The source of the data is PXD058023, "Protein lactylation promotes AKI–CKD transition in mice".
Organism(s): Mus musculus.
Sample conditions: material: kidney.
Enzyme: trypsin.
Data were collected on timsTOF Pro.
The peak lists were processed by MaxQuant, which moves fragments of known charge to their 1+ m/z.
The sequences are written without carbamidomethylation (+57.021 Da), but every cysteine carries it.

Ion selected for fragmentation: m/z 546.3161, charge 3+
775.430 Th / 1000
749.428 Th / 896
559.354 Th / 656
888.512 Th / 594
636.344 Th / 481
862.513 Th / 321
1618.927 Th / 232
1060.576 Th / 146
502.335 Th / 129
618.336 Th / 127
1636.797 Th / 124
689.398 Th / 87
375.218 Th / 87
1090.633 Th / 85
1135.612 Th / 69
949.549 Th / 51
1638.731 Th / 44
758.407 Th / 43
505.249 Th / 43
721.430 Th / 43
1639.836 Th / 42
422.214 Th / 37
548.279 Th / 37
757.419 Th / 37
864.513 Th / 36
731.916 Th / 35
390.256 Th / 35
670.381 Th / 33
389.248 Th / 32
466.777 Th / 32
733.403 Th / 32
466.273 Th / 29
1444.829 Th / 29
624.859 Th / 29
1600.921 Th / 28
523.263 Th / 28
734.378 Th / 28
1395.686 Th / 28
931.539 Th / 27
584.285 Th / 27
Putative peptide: VHNATLILSEGLK[hydroxyisobutyryl]R
Match probability: 0.90
Other possibilities: n/a
Calculated monoisotopic mass: 1635.9308 Da
Precursor mass error: -2.6 ppm
Intensity explained: 85%
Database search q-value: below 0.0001
Source protein: Glycine dehydrogenase (decarboxylating), mitochondrial (Gldc, Q91W43)
Precursor neutral mass: 1635.926 Da
Order not shown by the fragments: V1-A4
Explained peaks:
375.218	b7++
389.248	y2
422.214	b4
466.273	b9-H2O++
466.777	b9-H2O++ iso1
502.335	y3
505.249	b5-H2O
523.263	b5
559.354	y4
618.336	b6-H2O
624.859	b12++
636.344	b6
670.381	y5-H2O
721.430	a7
731.916	b13++
749.428	b7
757.419	y6-H2O
758.407	y6-NH3
775.430	y6
862.513	b8
888.512	y7
931.539	b9-H2O
949.549	b9
1060.576	b10-H2O
1135.612	b11
1444.829	b13-H2O